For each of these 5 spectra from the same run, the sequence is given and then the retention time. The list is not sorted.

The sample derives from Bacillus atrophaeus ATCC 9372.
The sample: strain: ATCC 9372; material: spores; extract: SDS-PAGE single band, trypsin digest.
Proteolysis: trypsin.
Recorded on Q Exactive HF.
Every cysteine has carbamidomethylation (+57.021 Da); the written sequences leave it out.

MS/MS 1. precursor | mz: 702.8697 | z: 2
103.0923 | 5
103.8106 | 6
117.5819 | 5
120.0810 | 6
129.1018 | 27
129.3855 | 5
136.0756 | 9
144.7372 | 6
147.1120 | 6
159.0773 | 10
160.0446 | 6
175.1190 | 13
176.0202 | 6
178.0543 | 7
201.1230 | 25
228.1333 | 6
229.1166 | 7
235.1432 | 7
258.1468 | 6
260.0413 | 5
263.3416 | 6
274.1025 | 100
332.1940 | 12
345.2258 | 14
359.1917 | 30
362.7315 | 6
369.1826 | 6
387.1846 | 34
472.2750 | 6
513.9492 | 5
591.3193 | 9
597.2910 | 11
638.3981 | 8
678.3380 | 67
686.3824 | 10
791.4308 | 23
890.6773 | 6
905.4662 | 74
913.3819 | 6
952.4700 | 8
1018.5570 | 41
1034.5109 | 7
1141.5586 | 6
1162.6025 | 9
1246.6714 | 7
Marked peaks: 147.1120 y1+ +K; 332.1940 y3+ +GQ; 591.3193 y6+ +STA; 678.3380 y7+ +S; 791.4308 y8+ +I; 905.4662 y9+ +N; 1018.5570 y10+ +I; 1246.6714 y12+ +DI; 159.0773 b2+ +TG; 274.1025 b3+ +D; 387.1846 b4+ +I; 129.1018 y1-H2O+; 258.1468 y2-NH3+; 369.1826 b4-H2O+; 597.2910 b6-NH3+; 359.1917 a4+; 201.1230 internal IS; 228.1333 internal IN
Matches:
* TGDIINISSTAGQK 99%
Retention time: 66.7 min

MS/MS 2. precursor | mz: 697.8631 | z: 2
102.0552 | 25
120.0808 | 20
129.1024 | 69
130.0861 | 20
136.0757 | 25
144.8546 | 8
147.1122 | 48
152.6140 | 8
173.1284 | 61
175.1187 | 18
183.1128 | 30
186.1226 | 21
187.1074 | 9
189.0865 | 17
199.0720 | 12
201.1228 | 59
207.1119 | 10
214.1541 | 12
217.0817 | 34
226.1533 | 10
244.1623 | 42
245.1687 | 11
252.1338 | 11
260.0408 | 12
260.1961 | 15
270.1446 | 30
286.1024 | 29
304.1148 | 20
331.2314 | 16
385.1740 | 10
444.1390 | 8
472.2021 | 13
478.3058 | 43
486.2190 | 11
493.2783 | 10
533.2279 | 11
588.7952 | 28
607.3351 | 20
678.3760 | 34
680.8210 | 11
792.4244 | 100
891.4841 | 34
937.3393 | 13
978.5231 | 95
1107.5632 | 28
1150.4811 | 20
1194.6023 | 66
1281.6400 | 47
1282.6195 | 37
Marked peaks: 147.1122 y1+ +K; 260.1961 y2+ +L; 331.2314 y3+ +A; 478.3058 y4+ +F; 607.3351 y5+ +E; 678.3760 y6+ +A; 792.4244 y7+ +N; 891.4841 y8+ +V; 978.5231 y9+ +S; 1107.5632 y10+ +E; 1194.6023 y11+ +S; 1281.6400 y12+ +S; 201.1228 b2+ +IS; 129.1024 y1-H2O+; 130.0861 y1-NH3+; 588.7952 y11-H2O++; 183.1128 b2-H2O+; 270.1446 b3-H2O+; 486.2190 b5-H2O+; 173.1284 a2+; 187.1074 internal SV; 189.0865 internal SE-CO; 199.0720 internal SE-H2O; 217.0817 internal SE; 286.1024 internal SSE-H2O; 304.1148 internal SSE; 102.0552 imm(E); 120.0808 imm(F)
Matches:
* ISSESVNAEFALK 99%
Retention time: 79.2 min

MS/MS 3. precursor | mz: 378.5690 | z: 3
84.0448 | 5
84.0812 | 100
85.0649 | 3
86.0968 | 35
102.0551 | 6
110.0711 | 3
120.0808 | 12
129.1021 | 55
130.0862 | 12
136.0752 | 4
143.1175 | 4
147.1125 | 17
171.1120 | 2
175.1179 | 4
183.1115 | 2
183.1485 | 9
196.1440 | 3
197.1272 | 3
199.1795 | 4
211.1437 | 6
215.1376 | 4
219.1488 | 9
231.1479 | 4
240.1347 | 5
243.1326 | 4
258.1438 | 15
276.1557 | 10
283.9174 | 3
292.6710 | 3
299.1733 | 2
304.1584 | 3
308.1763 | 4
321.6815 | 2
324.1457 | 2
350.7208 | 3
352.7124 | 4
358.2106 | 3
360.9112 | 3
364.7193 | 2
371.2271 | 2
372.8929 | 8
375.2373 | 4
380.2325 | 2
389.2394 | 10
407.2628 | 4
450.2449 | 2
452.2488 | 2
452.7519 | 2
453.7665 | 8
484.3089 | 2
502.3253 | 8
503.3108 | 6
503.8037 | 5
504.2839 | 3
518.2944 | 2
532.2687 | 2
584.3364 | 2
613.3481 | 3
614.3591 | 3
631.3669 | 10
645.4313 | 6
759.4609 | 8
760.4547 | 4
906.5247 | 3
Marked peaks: 147.1125 y1+ +K; 276.1557 y2+ +E; 389.2394 y3+ +I; 502.3253 y4+ +L; 631.3669 y5+ +E; 759.4609 y6+ +K; 380.2325 y6++; 906.5247 y7+ +F; 453.7665 y7++; 503.3108 y8++ +V; 375.2373 b3+ +KVF; 129.1021 y1-H2O+; 130.0862 y1-NH3+; 258.1438 y2-H2O+; 371.2271 y3-H2O+; 484.3089 y4-H2O+; 613.3481 y5-H2O+; 211.1437 b2-NH3+; 358.2106 b3-NH3+; 614.3591 b5-H2O+; 308.1763 b5-NH3++; 364.7193 b6-NH3++; 372.8929 prec-NH3+++; 504.2839 internal VFKE; 518.2944 internal FKEL; 84.0448 imm(E-H2O); 84.0812 imm(K-NH3); 86.0968 imm(L/I); 102.0551 imm(E); 120.0808 imm(F)
Matches:
* KVFKELIEK 99%
Retention time: 34.5 min

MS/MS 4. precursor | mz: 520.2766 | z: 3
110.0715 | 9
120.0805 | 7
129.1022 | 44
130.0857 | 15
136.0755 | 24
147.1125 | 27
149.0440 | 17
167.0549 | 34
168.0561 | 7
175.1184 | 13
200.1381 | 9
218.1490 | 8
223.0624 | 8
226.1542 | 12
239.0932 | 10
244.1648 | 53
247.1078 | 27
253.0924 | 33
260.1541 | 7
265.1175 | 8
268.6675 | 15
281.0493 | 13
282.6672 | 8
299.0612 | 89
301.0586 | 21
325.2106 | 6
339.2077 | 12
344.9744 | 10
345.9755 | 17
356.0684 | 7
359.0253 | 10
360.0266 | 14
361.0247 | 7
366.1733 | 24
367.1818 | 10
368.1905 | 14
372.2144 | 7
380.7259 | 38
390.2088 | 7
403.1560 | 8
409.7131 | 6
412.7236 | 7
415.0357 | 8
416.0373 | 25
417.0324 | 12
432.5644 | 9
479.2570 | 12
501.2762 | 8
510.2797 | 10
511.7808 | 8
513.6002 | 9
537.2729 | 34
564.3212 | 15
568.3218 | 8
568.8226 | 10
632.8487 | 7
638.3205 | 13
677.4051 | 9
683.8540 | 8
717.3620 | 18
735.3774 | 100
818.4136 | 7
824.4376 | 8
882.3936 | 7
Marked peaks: 175.1184 y1+ +R; 390.2088 y3+ +SQ; 537.2729 y4+ +F; 638.3205 y5+ +T; 735.3774 y6+ +P; 368.1905 y6++; 882.3936 y7+ +M[Oxidation]; 200.1381 b2+ +KA; 564.3212 b5+ +HNI; 282.6672 b5++; 677.4051 b6+ +L; 339.2077 b6++; 824.4376 b7+ +M[Oxidation]; 412.7236 b7++; 511.7808 b9++ +PT; 717.3620 y6-H2O+; 818.4136 y7-CH4SO+; 683.8540 b12-H2O++; 110.0715 imm(H); 120.0805 imm(F)
Matches:
* KAHNILM[Oxidation]PTFSQR 99%
Retention time: 42.1 min

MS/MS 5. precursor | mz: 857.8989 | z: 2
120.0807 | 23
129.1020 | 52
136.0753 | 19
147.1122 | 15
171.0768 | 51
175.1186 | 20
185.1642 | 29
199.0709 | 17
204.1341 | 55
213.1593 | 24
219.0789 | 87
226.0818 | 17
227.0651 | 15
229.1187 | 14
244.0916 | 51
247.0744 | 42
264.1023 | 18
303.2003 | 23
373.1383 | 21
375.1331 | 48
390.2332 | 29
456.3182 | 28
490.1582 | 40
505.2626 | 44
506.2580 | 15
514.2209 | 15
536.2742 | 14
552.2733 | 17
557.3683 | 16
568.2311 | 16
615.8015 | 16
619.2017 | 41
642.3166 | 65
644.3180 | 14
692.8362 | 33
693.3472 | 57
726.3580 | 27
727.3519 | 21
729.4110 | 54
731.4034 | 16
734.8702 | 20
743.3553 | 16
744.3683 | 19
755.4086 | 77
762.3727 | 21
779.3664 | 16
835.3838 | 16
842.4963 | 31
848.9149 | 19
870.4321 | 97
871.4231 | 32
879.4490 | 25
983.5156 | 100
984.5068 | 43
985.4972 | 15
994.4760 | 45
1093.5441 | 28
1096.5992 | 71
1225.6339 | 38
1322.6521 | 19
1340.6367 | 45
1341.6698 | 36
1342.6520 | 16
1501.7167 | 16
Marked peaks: 147.1122 y1+ +K; 204.1341 y2+ +G; 303.2003 y3+ +V; 390.2332 y4+ +S; 505.2626 y5+ +D; 642.3166 y6+ +H; 755.4086 y7+ +L; 870.4321 y8+ +D; 983.5156 y9+ +L; 1096.5992 y10+ +L; 1225.6339 y11+ +E; 734.8702 y13++ +QD; 247.0744 b2+ +DM; 375.1331 b3+ +Q; 490.1582 b4+ +D; 619.2017 b5+ +E; 129.1020 y1-H2O+; 1322.6521 y12-H2O+; 726.3580 y13-NH3++; 219.0789 a2+; 229.1187 internal LD; 244.0916 internal QD
Matches:
* DMQDELLDLHDSVGK 99%
Retention time: 99.2 min